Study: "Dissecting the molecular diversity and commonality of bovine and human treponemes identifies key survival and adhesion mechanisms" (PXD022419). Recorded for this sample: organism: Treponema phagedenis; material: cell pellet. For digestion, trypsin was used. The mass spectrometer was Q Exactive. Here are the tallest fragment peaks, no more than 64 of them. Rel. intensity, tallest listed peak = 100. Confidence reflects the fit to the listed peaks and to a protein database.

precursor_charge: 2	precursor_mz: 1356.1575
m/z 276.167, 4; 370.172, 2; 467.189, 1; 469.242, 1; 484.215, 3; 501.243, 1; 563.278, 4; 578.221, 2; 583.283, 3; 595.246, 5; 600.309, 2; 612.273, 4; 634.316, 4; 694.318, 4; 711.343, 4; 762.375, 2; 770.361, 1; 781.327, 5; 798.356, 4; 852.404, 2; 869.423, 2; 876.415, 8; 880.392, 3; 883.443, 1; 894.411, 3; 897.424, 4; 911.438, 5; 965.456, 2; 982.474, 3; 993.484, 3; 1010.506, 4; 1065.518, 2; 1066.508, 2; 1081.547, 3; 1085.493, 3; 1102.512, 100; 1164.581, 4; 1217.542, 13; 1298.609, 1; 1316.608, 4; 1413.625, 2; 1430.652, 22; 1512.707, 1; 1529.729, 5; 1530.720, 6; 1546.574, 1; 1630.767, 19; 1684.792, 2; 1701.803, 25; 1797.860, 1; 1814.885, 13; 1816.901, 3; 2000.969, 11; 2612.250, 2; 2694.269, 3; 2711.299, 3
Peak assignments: 276.167 [y(2)]; 563.278 [y(5)]; 634.316 [y(6)]; 762.375 [y(7)]; 876.415 [y(8)]; 1102.512 [y(10)]; 1217.542 [y(11)]; 1316.608 [y(12)]; 1430.652 [y(13)]; 1529.729 [y(14)]; 1630.767 [y(15)]; 1701.803 [y(16)]; 1814.885 [y(17)]; 2000.969 [y(18)]; 2612.250 [y(24)]; 469.242 [b(5)]; 583.283 [b(6)]; 711.343 [b(7)]; 897.424 [b(8)]; 1010.506 [b(9)]; 1081.547 [b(10)]; 1085.493 [y(10)-NH3]; 1298.609 [y(12)-H2O]; 1413.625 [y(13)-NH3]; 1512.707 [y(14)-NH3]; 1684.792 [y(16)-NH3]; 1797.860 [y(17)-NH3]; 694.318 [b(7)-NH3]; 880.392 [b(8)-NH3]; 993.484 [b(9)-NH3]; 1164.581 [b(11)-H2O]; 869.423 [a(8)]; 2711.299 [parent]; 370.172 [internal PGTN]; 484.215 [internal PGTNN]; 612.273 [internal PGTNNQ]; 1530.720 [y(14) isotope]
Candidates, best first:
#1 VPGTNNQWLATVNVDPENQAGTETR, 0.99
Molecular formula: C114H179N35O42 | Calculated monoisotopic mass: 2710.2947 Da | Precursor mass error: +2.1 ppm